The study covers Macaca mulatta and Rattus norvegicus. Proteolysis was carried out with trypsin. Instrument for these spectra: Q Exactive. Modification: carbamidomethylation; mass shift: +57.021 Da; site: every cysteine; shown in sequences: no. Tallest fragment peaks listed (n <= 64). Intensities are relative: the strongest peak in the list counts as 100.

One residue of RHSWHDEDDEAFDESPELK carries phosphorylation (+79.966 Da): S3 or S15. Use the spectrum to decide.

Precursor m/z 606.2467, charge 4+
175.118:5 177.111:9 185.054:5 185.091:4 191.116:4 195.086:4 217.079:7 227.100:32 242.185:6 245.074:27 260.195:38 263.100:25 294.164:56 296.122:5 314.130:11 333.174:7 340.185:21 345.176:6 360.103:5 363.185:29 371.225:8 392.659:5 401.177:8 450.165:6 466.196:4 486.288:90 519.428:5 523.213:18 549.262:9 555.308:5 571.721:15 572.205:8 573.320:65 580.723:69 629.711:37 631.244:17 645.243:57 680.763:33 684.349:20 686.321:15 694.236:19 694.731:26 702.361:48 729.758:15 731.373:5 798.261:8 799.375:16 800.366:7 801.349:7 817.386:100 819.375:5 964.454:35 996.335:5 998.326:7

Fits S3, not S15: y(5) at 573.320, y(6) at 702.361 and y(7) at 817.386. The position is S3, as in RHS[+79.9663]WHDEDDEAFDESPELK.

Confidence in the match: very strong, 99%
Fragment annotation:
internal SP 185.09
internal ES 217.08
internal PE 227.10
y(2)-H2O 242.19
internal DE 245.07
y(2) 260.20
internal FD 263.10
b(2) 294.16
internal ESP-H2O 296.12
internal ESP 314.13
internal PEL 340.19
internal DED 360.10
b(3)-H3PO4 363.19
y(3)-H2O 371.23
b(6)-H3PO4++ 401.18
b(6)++ 450.17
y(4) 486.29
b(8)-H3PO4++ 523.21
b(4)-H3PO4 549.26
y(5)-H2O 555.31
b(8)++ 572.21
y(5) 573.32
b(9)-H3PO4++ 580.72
b(9)++ 629.71
b(10)-H3PO4++ 645.24
b(11)-H3PO4++ 680.76
y(6)-H2O 684.35
b(5)-H3PO4 686.32
b(10)++ 694.24
y(6) 702.36
b(11)++ 729.76
y(7)-H2O 799.38
y(7)-NH3 800.37
b(6)-H3PO4 801.35
y(7) 817.39
y(8) 964.45